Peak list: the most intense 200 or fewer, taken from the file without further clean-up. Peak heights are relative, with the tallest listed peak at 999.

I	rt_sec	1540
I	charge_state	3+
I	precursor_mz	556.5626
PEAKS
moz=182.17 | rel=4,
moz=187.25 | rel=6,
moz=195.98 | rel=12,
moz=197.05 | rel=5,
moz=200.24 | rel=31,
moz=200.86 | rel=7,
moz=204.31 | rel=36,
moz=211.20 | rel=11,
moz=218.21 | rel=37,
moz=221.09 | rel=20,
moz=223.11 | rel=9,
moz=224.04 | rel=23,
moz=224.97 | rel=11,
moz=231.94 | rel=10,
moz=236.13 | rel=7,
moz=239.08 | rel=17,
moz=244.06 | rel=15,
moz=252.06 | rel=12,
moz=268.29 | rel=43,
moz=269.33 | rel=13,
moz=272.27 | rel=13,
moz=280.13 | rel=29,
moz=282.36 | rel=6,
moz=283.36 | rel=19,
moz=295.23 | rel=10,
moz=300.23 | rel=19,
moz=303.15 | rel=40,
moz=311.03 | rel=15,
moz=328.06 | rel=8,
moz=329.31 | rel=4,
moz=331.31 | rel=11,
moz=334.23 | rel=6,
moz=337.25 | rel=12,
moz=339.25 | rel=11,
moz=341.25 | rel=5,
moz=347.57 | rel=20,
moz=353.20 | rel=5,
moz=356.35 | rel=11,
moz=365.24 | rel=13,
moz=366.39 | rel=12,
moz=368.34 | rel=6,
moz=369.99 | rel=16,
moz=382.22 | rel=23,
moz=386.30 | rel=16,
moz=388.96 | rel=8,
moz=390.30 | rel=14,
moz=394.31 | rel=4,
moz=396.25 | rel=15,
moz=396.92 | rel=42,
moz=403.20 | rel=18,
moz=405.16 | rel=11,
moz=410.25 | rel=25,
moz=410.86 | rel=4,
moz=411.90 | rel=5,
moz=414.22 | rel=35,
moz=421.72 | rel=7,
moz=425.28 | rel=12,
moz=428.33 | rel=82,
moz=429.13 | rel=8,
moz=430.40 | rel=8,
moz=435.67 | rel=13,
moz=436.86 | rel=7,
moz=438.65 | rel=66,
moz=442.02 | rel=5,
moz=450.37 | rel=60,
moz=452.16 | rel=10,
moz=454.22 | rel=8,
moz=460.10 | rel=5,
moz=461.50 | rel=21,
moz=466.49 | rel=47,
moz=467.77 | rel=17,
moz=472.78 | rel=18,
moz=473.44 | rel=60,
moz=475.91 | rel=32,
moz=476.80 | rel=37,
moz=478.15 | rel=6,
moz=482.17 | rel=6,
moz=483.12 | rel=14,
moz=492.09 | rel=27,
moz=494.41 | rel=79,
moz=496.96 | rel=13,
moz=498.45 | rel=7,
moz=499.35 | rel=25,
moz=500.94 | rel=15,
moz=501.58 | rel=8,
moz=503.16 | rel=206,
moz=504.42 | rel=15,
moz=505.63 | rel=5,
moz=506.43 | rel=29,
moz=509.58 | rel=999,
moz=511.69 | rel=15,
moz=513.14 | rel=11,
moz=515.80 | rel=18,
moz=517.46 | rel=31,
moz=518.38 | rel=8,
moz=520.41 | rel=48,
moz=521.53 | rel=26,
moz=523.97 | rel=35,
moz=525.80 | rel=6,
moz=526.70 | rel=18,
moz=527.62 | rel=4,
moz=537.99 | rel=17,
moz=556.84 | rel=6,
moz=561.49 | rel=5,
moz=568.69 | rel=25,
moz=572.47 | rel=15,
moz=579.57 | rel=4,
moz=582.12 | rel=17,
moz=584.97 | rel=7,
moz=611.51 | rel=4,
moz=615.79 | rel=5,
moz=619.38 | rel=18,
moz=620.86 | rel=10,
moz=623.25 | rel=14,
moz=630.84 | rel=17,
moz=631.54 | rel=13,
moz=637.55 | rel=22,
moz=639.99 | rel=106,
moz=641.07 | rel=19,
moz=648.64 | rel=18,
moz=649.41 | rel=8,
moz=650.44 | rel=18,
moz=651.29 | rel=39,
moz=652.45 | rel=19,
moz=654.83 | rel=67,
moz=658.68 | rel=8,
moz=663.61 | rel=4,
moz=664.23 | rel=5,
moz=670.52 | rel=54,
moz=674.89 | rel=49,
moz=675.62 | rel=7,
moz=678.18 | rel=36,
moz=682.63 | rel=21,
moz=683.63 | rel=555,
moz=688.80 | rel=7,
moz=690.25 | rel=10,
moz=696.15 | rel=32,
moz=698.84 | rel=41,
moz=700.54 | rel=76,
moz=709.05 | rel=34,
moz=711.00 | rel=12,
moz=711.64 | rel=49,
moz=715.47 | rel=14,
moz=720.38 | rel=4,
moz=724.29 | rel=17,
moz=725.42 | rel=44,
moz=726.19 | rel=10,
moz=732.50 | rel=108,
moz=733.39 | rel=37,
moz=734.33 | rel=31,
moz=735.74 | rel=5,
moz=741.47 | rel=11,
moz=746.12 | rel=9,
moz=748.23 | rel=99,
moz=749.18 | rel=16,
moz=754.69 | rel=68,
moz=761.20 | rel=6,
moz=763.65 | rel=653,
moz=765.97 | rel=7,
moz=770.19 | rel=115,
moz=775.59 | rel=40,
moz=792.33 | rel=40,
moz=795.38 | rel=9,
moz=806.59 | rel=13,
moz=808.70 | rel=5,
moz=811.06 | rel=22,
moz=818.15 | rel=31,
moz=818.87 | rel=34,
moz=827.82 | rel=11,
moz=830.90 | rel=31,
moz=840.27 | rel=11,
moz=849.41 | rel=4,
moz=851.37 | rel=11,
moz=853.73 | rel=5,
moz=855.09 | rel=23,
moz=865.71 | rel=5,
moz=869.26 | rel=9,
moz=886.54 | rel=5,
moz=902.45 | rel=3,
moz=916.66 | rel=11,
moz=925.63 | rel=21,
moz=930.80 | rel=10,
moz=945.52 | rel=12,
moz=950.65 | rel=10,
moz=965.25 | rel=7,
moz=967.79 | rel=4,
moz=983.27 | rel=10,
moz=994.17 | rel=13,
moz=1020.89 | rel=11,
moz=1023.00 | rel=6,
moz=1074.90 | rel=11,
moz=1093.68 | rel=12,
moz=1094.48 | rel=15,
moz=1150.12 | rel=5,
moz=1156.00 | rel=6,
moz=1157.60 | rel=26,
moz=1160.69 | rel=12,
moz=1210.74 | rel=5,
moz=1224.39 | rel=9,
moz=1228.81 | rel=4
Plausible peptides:
1. AAC(+57.02)SC(+57.02)NQKPC(+57.02)SC(+57.02)PK (high)
Modifications: carbamidomethylation on C3, carbamidomethylation on C5, carbamidomethylation on C10 and carbamidomethylation on C12
Calculated monoisotopic mass: 1666.6684 Da
Precursor mass error: -1.5 ppm
Bond coverage: 7 of 13
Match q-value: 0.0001
Taxon: Bos taurus
Measured neutral mass: 1666.666 Da
Fragment annotation: 303.15 -> b3+, 503.16 -> y8++, 509.58 -> b9++ or y12+++, 639.99 -> y10++, 651.29 -> y5+, 652.45 -> y5+ isotope, 683.63 -> y11++, 748.23 -> y6+, 749.18 -> y6+ isotope, 763.65 -> y12++, 792.33 -> b7+

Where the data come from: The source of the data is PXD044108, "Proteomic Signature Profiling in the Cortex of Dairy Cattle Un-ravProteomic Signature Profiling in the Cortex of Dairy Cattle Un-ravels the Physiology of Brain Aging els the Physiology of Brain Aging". The specimen is from Bos taurus. Sample conditions: material: brain cortex; health: healthy; treatment: adult (7-12 years). Digestion of the proteins employed trypsin. How were the spectra acquired? On LTQ Orbitrap, using CID. Fragment m/z values are accurate only to about 0.5.